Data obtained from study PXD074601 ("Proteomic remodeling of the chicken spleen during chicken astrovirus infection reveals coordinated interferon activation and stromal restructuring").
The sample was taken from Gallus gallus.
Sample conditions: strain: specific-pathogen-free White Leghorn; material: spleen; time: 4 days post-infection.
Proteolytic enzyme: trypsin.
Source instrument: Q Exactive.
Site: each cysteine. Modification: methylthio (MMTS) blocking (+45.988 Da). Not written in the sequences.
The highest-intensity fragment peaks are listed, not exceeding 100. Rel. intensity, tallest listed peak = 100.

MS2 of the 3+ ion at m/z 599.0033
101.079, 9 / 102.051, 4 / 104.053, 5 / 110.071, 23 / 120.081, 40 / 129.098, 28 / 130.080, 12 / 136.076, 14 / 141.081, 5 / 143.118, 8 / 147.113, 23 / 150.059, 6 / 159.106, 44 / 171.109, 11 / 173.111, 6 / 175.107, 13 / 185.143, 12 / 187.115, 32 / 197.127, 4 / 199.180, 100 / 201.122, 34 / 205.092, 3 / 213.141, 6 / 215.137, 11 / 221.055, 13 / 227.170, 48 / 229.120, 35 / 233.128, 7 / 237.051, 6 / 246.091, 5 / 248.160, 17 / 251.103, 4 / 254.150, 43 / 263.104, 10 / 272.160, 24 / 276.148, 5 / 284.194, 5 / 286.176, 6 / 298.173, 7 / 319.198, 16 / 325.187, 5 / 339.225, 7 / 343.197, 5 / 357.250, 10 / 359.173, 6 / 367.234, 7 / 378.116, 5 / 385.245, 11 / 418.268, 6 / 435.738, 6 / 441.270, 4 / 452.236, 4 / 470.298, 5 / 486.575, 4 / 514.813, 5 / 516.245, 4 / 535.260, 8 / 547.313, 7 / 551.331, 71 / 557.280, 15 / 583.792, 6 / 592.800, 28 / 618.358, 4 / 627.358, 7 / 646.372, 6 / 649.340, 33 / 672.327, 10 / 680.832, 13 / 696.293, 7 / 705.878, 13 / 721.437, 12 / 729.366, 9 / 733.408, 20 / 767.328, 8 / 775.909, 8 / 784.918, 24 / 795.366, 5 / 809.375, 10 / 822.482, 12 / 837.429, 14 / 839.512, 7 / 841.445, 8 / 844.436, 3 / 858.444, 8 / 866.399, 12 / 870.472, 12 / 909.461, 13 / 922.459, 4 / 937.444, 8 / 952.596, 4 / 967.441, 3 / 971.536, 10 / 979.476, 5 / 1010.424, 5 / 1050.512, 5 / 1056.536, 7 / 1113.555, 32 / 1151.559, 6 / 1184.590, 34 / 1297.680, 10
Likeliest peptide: ILGTLLAGGEHSVEVATK (confident)
Mods: none
Formula: C79H135N21O26
Bond coverage: 15 of 17
Neutral mass: 1793.988 Da
Stretches of unproven order: G9-E10
Matched peaks: 147.113 [y1], 248.160 [y2], 319.198 [y3], 418.268 [y4], 547.313 [y5], 646.372 [y6], 733.408 [y7], 870.472 [y8], 435.738 [y8++], 1056.536 [y10], 1113.555 [y11], 557.280 [y11++], 1184.590 [y12], 592.800 [y12++], 1297.680 [y13], 649.340 [y13++], 705.878 [y14++], 784.918 [y16++], 284.194 [b3], 385.245 [b4], 201.122 [y4-NH3++], 583.792 [y12-H2O++], 775.909 [y16-H2O++], 367.234 [b4-H2O], 199.180 [a2], 357.250 [a4], 254.150 [internal-LGT-H2O], 272.160 [internal-LGT], 110.071 [immonium H]